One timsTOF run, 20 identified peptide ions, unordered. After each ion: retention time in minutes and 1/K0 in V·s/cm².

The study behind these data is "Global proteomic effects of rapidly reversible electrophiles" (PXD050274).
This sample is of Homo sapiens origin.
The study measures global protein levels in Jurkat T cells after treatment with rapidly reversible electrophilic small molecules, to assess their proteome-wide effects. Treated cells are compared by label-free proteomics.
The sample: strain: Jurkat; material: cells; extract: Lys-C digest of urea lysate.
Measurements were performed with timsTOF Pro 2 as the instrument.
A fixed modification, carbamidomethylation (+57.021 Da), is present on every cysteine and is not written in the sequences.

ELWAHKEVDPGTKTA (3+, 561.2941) RT 21.6 min; 1/K0 = 0.824
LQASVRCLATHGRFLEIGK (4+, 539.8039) RT 28.8 min; 1/K0 = 0.843
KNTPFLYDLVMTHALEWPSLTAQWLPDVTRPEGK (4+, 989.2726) RT 52.5 min; 1/K0 = 1.149
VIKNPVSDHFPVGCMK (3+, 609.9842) RT 28.2 min; 1/K0 = 0.841
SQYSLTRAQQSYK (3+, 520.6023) RT 20.5 min; 1/K0 = 0.799
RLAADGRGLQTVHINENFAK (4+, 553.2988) RT 26.0 min; 1/K0 = 0.882
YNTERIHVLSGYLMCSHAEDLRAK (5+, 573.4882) RT 30.2 min; 1/K0 = 0.860
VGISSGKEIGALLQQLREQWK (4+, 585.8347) RT 44.6 min; 1/K0 = 0.822
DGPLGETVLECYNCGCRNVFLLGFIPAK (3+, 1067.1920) RT 49.2 min; 1/K0 = 1.183
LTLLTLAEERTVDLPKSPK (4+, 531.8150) RT 36.9 min; 1/K0 = 0.844
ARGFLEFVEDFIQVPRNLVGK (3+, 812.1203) RT 53.4 min; 1/K0 = 1.038
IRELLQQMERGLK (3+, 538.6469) RT 30.1 min; 1/K0 = 0.831
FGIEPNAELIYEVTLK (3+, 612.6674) RT 46.5 min; 1/K0 = 0.852
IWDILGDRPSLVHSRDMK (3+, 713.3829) RT 32.5 min; 1/K0 = 0.973
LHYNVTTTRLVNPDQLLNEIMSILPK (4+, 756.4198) RT 56.5 min; 1/K0 = 0.973
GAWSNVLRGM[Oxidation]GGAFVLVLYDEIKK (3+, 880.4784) RT 47.9 min; 1/K0 = 1.131
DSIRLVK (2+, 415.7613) RT 20.6 min; 1/K0 = 0.786
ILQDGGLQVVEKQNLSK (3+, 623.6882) RT 28.4 min; 1/K0 = 0.908
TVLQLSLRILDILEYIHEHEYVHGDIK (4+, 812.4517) RT 52.0 min; 1/K0 = 0.984
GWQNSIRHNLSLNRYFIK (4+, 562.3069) RT 31.9 min; 1/K0 = 0.827